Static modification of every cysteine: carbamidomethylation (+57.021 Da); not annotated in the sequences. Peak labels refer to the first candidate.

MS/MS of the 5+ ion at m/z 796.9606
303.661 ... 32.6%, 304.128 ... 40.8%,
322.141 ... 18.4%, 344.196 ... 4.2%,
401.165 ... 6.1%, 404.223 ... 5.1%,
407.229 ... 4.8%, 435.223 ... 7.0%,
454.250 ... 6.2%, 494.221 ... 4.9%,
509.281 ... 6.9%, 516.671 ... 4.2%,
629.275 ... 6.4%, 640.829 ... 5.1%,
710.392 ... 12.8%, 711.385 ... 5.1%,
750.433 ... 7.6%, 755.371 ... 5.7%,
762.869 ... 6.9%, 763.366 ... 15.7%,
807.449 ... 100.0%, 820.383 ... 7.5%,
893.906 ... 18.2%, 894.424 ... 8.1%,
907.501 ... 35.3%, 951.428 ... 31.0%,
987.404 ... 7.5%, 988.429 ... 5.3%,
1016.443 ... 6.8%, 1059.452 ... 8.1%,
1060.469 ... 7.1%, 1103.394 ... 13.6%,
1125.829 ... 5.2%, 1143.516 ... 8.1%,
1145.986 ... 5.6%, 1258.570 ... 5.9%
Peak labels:
710.392	y5
807.449	y6
404.223	y6^2+
640.829	y10^2+
762.869	y12^2+
820.383	y13^2+
893.906	y14^2+
951.428	y15^2+
1059.452	y17^2+
322.141	b3
435.223	b4
304.128	b3-18
407.229	a4
401.165	internal-PTSD
629.275	internal-PTSDLD
Possible sequences: {"SSFLTAPTSDLDKDDVGNSEDFDEDDETKPPFYKR": 0.90}
Monoisotopic mass: 3979.7759 Da
Precursor mass error: -2.3 ppm
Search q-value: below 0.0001
Residues whose order the peaks leave open: S1-F3, T5-N18, S19-E20, E24-D25, D26-K29, P31-R35

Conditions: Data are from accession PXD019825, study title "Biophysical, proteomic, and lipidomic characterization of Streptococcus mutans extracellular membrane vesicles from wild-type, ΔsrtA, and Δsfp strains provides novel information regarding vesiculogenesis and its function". The material is from Streptococcus mutans serotype C. Cleaved with trypsin. MS instrument: Q Exactive HF.